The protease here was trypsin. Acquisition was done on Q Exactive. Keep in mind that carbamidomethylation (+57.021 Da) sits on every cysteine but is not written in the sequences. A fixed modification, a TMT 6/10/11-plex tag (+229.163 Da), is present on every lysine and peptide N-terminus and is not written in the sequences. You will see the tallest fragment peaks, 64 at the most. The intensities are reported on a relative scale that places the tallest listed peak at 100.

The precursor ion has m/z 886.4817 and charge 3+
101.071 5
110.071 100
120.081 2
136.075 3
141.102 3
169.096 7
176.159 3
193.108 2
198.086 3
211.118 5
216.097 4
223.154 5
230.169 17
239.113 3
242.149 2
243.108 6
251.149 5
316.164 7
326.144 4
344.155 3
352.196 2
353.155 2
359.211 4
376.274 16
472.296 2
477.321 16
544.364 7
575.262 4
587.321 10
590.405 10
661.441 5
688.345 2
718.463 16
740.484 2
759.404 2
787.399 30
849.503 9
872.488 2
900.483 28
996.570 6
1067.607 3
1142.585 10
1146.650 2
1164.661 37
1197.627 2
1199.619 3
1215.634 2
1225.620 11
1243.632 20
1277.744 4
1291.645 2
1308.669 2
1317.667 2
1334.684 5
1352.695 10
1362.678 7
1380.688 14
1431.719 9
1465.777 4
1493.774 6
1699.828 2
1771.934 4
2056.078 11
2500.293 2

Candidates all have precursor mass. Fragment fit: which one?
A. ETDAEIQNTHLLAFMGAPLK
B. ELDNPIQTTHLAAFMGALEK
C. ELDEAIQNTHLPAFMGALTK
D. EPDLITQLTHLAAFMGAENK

Choice C, ELDEAIQNTHLPAFMGALTK.

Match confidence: 0.99
Explained peaks: {"Imm-Q": 101.071, "Imm-H": 110.071, "Imm-F": 120.081, "PA-CO internal": 141.102, "PA internal": 169.096, "NT-H2O internal": 198.086, "TH-CO internal": 211.118, "NT internal": 216.097, "HL-CO internal": 223.154, "whole tag": 230.169, "TH internal": 239.113, "IQ internal": 242.149, "QN internal": 243.108, "HL internal": 251.149, "PAF internal": 316.164, "QNT-H2O internal": 326.144, "QNT internal": 344.155, "THL internal": 352.196, "NTH internal": 353.155, "b1": 359.211, "y1": 376.274, "b2": 472.296, "y2": 477.321, "PAFMGA internal": 575.262, "b3": 587.321, "y3": 590.405, "y4": 661.441, "y5": 718.463, "a5": 759.404, "b5": 787.399, "y6": 849.503, "a6": 872.488, "b6": 900.483, "y7": 996.570, "y8": 1067.607, "b8": 1142.585, "y9-H2O": 1146.650, "y9": 1164.661, "a9": 1215.634, "b9-H2O": 1225.620, "b9": 1243.632, "y10": 1277.744, "a10": 1352.695, "b10-H2O": 1362.678, "b10": 1380.688, "a11": 1465.777, "b11": 1493.774}